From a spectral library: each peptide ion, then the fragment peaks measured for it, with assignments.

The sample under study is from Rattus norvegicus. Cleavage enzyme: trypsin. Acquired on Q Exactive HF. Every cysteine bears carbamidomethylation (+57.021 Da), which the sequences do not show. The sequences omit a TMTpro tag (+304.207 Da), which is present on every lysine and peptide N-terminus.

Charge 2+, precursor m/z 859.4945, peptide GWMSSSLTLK
110.071 6
175.119 6
183.149 6
230.170 11
305.214 9 whole tag
323.225 7
362.236 9 b1
451.320 20 y1
461.304 14
548.315 8 b2
559.370 5
560.373 40
561.299 16
564.404 8 y2
661.384 6
665.452 10 y3
676.326 6
679.355 8 b3
766.387 6 b4
770.509 12
841.547 8
846.431 15
853.419 6 b5
940.451 9 b6
974.489 6
1039.632 8 y7
1053.536 10 b7
1075.538 10
1148.623 28
1154.584 11 b8
1176.586 7
1219.697 14
1247.692 34
1267.667 6 b9
1277.633 9
1479.813 8
1507.808 10
1556.842 28
1561.859 46
1717.979 100 prec
ID confidence: 0.99

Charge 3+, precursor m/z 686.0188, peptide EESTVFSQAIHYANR
110.071 46 H immonium
120.081 81 F immonium
136.076 16 Y immonium
175.119 19 y1
230.170 13
305.215 13 whole tag
323.225 36
360.199 15 y3
434.257 14 b1
451.320 22
523.263 43 y4
534.303 19
538.352 17
548.374 10
563.300 17 b2
590.384 16
632.322 14 b3-H2O
643.295 10 y5-NH3
650.333 21 b3
660.322 100 y5
707.351 9
715.358 15
733.369 58 b4-H2O
751.380 90 b4
752.448 16
773.406 51 y6
817.511 10
822.454 12 a5
832.438 34 b5-H2O
844.443 57 y7
850.448 93 b5
955.475 15 y8-NH3
972.502 29 y8
997.517 25 b6
1059.534 61 y9
1066.538 12 b7-H2O
1084.548 14 b7
1206.602 46 y10
1214.685 12
1283.646 16 b9
ID confidence: 0.99

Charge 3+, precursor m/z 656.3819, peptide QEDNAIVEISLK
110.071 2
173.128 2 int. IS-CO
201.123 3 int. IS
215.139 2
229.118 6 int. VE
230.077 2 int. DN
230.170 3
305.214 3 whole tag
312.155 2
323.225 1
388.288 2
431.213 2
433.273 6 b1
450.317 2
451.320 31 y1
562.315 4 b2
564.404 15 y2
565.362 2
633.425 2 y3-H2O
650.433 2
651.436 29 y3
677.342 9 b3
763.390 2 a4
764.520 9 y4
791.385 28 b4
834.427 7 a5
861.419 4
862.422 100 b5
875.551 2 y5-H2O
893.562 6 y5
930.484 2
947.511 3 a6
958.480 2 b6-NH3
975.506 31 b6
992.630 5 y6
1074.574 8 b7
1151.604 3
1156.621 4
1203.617 7 b8
1311.739 6
ID confidence: 0.99

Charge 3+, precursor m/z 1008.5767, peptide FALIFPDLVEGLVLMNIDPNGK
120.081 30 F immonium
136.076 19
138.055 98
144.066 9
168.065 31
175.119 9
186.076 28
204.087 68
213.087 12 int. PD
230.170 9
274.092 33
305.215 10 whole tag
326.171 12 int. PDL
348.256 64
366.140 27
446.234 13
451.320 50 y1
508.342 11 y2
550.389 10
554.822 12
611.363 22
636.406 16 b3
665.415 11
718.435 9
719.437 70 y4
725.420 12
749.488 54 b4
834.463 26 y5
896.556 100 b5
905.483 15
947.547 9 y6
948.467 13
965.533 10
1052.553 23
1061.593 13 y7
1108.640 17 b7
1221.723 18 b8
1320.787 41 b9
1443.806 9
1506.856 19 b11
ID confidence: 0.99

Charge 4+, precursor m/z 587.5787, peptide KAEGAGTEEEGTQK
141.066 9 int. GT-H2O
159.076 7 int. GT
230.170 7
241.082 10 int. EE-H2O
259.092 9 int. EE
269.124 6
281.188 10
305.214 10 whole tag
388.288 8
451.320 85 y1
562.350 14 y2-NH3
579.379 44 y2
602.346 6
680.426 12 y3
702.411 8
719.437 22 y4-H2O
737.449 14 y4
737.516 7 b1
808.553 7 b2
937.596 19 b3
994.617 24 b4
1037.660 10 a5
1065.655 40 b5
1122.681 70 b6
1177.717 6
1179.698 8
1195.729 15 a7
1197.647 6
1205.713 41 b7-H2O
1223.724 58 b7
1306.760 7
1324.772 18 a8
1334.756 24 b8-H2O
1352.767 100 b8
1453.816 15 a9
1463.799 10 b9-H2O
1481.809 78 b9
1582.858 7 a10
1610.852 25 b10
1667.872 16 b11
ID confidence: 0.99